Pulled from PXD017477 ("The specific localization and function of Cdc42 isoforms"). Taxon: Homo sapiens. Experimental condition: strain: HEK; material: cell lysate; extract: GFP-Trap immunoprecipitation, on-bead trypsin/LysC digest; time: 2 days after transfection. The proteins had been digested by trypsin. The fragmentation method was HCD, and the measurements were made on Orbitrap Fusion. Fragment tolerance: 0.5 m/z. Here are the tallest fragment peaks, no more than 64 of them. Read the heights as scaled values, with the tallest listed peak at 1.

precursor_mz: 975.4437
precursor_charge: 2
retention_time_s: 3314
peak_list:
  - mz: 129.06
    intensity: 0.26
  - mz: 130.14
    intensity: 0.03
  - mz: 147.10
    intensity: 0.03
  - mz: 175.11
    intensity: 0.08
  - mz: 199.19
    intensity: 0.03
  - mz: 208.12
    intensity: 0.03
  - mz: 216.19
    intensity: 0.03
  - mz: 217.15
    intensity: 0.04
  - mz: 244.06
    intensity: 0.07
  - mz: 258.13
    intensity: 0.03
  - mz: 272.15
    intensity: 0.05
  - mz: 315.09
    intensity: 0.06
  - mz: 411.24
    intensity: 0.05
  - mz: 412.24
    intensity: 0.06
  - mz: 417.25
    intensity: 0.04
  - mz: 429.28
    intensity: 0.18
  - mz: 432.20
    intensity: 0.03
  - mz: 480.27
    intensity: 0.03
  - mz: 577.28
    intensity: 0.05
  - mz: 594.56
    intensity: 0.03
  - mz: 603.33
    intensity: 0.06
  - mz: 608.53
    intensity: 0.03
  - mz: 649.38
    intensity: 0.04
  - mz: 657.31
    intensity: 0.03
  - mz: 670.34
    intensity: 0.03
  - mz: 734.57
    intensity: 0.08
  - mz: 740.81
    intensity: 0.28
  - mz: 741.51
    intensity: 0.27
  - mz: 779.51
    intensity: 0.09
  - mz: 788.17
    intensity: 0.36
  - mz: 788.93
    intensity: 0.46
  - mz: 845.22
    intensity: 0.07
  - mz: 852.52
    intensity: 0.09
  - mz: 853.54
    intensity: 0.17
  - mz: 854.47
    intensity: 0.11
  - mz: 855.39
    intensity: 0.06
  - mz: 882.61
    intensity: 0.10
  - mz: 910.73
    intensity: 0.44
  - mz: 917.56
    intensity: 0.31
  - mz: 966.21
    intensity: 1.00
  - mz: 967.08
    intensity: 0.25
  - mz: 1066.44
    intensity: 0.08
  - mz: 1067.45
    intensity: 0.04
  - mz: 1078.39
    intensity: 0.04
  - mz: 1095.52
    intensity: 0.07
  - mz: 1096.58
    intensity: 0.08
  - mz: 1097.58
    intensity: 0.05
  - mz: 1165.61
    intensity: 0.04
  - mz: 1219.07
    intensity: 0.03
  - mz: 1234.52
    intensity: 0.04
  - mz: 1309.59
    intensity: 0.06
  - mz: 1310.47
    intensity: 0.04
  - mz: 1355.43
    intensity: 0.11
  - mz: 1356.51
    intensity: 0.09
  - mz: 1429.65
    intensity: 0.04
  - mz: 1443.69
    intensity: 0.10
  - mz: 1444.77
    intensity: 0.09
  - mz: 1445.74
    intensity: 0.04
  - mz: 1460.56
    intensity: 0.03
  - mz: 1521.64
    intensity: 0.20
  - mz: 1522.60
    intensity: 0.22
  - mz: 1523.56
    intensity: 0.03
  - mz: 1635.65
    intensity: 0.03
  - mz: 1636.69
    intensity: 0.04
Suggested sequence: GEKNPDNEFANMWIER - 99%
Modified residues: none | Chemical formula: C84H124N24O28S | Monoisotopic mass: 1948.8738 Da | Mass error: -0.5 ppm | Source protein: Dedicator of cytokinesis protein 1 (DOCK1, Q14185) | Residues: 1446-1461 | Stretches of unproven order: G1-E2, P5-D6, N7-E8, F9-N11, I14-E15
Ions assigned: {"175.11": "y1", "417.25": "y3", "603.33": "y4", "734.57": "y5", "1066.44": "y8", "1309.59": "y10", "1521.64": "y12", "1635.65": "y13", "882.61": "y14++", "315.09": "b3", "429.28": "b4", "411.24": "b4-H2O", "412.24": "b4-NH3", "966.21": "prec-H2O++", "1067.45": "y8 M+1", "1310.47": "y10 M+1", "1522.60": "y12 M+1", "1636.69": "y13 M+1"}